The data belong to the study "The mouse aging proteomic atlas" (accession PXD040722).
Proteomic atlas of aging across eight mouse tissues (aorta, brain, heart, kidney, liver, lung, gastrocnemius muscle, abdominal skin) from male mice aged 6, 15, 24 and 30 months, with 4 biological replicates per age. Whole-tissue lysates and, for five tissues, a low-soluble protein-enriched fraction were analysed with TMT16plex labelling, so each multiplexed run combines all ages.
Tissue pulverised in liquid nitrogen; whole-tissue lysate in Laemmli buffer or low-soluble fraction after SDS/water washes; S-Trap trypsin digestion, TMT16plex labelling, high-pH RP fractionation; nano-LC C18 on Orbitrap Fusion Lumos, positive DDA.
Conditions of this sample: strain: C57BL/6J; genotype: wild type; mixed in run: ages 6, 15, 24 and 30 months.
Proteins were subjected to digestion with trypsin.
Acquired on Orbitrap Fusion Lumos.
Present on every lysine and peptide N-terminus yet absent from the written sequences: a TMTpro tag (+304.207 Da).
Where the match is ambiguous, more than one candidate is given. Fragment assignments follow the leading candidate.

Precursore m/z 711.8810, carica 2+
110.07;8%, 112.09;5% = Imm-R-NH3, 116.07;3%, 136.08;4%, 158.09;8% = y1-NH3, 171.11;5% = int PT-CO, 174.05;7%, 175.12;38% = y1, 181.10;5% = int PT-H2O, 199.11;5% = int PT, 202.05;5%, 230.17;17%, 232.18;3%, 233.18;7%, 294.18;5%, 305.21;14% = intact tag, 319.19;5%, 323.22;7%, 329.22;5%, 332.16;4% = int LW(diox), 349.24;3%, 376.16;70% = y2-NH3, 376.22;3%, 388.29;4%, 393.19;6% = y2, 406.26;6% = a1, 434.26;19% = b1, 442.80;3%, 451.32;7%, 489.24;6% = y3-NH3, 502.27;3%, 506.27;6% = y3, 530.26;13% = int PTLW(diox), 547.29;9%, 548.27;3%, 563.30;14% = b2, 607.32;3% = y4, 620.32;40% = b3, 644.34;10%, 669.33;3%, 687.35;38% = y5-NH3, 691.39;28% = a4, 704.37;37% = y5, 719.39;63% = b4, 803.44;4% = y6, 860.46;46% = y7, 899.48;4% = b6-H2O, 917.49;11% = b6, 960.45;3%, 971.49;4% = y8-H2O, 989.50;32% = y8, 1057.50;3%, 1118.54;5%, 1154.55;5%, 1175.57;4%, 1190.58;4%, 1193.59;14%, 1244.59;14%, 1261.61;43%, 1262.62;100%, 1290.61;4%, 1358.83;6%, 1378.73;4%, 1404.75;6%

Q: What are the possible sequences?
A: EEGVPTLW(diox)R
Assignment confidence: 90%

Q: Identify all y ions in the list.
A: y1, y2, y3, y4, y5, y6, y7 and y8.

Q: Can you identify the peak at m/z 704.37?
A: Assignment for m/z 704.37: y5, i.e. the last 5 residues (PTLWR), charge 1+.

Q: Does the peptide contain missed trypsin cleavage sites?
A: None present.